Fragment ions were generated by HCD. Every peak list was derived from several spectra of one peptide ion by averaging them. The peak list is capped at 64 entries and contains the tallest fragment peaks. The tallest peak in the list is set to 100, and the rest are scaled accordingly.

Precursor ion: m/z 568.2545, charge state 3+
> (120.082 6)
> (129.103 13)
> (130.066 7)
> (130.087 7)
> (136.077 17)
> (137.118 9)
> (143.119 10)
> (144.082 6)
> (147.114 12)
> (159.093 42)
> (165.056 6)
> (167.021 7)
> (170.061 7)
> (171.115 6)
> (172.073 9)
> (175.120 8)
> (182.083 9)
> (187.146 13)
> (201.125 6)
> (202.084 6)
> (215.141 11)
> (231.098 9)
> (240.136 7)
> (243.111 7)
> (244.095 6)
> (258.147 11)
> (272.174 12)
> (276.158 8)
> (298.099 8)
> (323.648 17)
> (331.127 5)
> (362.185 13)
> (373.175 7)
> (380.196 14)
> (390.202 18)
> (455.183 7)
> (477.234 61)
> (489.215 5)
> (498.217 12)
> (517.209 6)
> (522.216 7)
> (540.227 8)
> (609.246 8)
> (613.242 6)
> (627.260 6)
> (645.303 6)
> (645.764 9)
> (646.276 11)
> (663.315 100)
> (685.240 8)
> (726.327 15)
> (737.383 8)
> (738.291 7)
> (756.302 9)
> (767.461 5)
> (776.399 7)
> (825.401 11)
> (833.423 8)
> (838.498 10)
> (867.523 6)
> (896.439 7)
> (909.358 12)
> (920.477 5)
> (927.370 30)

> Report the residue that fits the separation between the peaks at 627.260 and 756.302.
Subtraction gives 129.042, which matches the residue mass of glutamate (E) (129.043).

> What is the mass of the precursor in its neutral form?
Using (m/z − 1.00728) × 3, the mass is 1701.742 Da.

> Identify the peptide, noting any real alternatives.
EIHC[Carbamidomethyl]SENGLWSNEK (0.99)

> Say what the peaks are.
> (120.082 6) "unassigned"
> (129.103 13) "y1-H2O"
> (130.066 7) "unassigned"
> (130.087 7) "y1-NH3"
> (136.077 17) "unassigned"
> (137.118 9) "unassigned"
> (143.119 10) "internal GL-CO"
> (144.082 6) "unassigned"
> (147.114 12) "y1"
> (159.093 42) "imm. W"
> (165.056 6) "unassigned"
> (167.021 7) "unassigned"
> (170.061 7) "unassigned"
> (171.115 6) "internal GL"
> (172.073 9) "internal NG"
> (175.120 8) "unassigned"
> (182.083 9) "unassigned"
> (187.146 13) "unassigned"
> (201.125 6) "unassigned"
> (202.084 6) "internal SN"
> (215.141 11) "a2"
> (231.098 9) "unassigned"
> (240.136 7) "unassigned"
> (243.111 7) "unassigned"
> (244.095 6) "internal EN"
> (258.147 11) "y2-H2O"
> (272.174 12) "unassigned"
> (276.158 8) "y2"
> (298.099 8) "internal HC[Carbamidomethyl]"
> (323.648 17) "y5-NH3^2+"
> (331.127 5) "internal SEN"
> (362.185 13) "b3-H2O"
> (373.175 7) "y3-NH3"
> (380.196 14) "b3"
> (390.202 18) "y3"
> (455.183 7) "b8-H2O^2+"
> (477.234 61) "y4"
> (489.215 5) "unassigned"
> (498.217 12) "internal IHC[Carbamidomethyl]S"
> (517.209 6) "internal WSNE"
> (522.216 7) "b4-H2O"
> (540.227 8) "b4"
> (609.246 8) "b5-H2O"
> (613.242 6) "unassigned"
> (627.260 6) "b5"
> (645.303 6) "y5-H2O"
> (645.764 9) "unassigned"
> (646.276 11) "unassigned"
> (663.315 100) "y5"
> (685.240 8) "unassigned"
> (726.327 15) "unassigned"
> (737.383 8) "unassigned"
> (738.291 7) "b6-H2O"
> (756.302 9) "b6"
> (767.461 5) "unassigned"
> (776.399 7) "y6"
> (825.401 11) "unassigned"
> (833.423 8) "y7"
> (838.498 10) "unassigned"
> (867.523 6) "unassigned"
> (896.439 7) "unassigned"
> (909.358 12) "b8-H2O"
> (920.477 5) "unassigned"
> (927.370 30) "b8"

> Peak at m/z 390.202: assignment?
The ion y3 gives the peak at m/z 390.202; it corresponds to the last 3 residues (NEK), charge 1+.

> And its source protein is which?
Complement factor H (Cfh, P06909), residues 189 to 202.

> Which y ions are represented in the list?
y1, y2, y3, y4, y5, y6 and y7.